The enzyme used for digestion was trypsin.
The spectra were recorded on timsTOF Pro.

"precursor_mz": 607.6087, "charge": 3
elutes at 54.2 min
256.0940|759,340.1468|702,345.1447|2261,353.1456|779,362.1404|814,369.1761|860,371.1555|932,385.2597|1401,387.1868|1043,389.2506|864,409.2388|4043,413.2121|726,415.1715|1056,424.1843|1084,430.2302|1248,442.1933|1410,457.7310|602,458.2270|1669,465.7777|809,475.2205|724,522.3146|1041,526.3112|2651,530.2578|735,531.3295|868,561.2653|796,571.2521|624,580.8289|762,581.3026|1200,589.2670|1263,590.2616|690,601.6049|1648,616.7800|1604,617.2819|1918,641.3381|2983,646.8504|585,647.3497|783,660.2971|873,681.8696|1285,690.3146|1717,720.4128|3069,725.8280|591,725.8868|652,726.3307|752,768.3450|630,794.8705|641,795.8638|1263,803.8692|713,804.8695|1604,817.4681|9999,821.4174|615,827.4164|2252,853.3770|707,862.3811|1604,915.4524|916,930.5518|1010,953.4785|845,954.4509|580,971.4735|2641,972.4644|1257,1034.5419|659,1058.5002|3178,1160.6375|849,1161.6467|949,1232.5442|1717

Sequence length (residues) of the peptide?
Residues: 16.

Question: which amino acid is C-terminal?
Arginine, written R.

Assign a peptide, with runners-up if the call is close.
1. PDGTAFC(pam)SGSWDHTLR (prob. 99%)

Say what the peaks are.
353.1456 → b4-H2O
371.1555 → b4
389.2506 → y3
424.1843 → b5-H2O
442.1933 → b5
457.7310 → y7++
526.3112 → y4
561.2653 → a6
571.2521 → b6-H2O
589.2670 → b6
601.6049 → prec-H2O+++
616.7800 → y10++
617.2819 → y10++ M+1
641.3381 → y5
690.3146 → y11++
725.8280 → y12++
726.3307 → y12++ M+1
795.8638 → y14-H2O++
804.8695 → y14++
827.4164 → y6
853.3770 → y15-H2O++
862.3811 → y15++
954.4509 → y8-NH3
971.4735 → y8
1058.5002 → y9
1232.5442 → y10

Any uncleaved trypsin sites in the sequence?
None.